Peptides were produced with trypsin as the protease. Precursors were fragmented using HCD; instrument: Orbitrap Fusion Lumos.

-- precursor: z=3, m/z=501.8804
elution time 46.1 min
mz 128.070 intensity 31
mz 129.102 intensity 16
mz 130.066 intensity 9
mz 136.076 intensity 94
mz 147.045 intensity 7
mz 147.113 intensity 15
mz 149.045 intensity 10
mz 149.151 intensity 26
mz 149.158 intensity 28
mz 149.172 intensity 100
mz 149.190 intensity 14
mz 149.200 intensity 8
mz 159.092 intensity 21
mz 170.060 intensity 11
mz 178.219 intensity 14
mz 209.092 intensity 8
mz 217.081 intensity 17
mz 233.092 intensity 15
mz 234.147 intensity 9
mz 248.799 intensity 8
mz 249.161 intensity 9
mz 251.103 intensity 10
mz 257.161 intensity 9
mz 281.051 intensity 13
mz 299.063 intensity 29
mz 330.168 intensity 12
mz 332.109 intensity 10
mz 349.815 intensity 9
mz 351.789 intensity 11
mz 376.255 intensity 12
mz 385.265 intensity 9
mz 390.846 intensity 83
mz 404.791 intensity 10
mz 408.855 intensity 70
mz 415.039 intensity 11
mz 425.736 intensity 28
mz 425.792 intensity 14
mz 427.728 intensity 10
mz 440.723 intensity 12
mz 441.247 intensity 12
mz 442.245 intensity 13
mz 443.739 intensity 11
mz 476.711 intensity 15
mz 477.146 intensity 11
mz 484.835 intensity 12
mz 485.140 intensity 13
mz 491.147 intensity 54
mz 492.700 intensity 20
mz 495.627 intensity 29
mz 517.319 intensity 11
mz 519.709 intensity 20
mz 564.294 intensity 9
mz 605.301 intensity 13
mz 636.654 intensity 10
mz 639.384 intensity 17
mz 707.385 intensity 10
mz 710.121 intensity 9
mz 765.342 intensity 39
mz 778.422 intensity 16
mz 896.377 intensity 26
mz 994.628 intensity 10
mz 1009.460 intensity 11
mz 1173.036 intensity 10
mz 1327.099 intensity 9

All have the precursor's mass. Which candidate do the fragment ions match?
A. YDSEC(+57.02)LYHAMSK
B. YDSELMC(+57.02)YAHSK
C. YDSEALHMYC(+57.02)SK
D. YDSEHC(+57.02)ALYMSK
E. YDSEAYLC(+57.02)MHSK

Option B. b and y ion matches: 3 for A, 7 for B, 3 for C, 3 for D and 3 for E.

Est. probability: 0.98
Labelled peaks:
129.102 → y1-H2O+
136.076 → Imm-Y
147.113 → y1+
234.147 → y2+
251.103 → a2+
442.245 → y4+
605.301 → y5+
765.342 → y6+
896.377 → y7+
1009.460 → y8+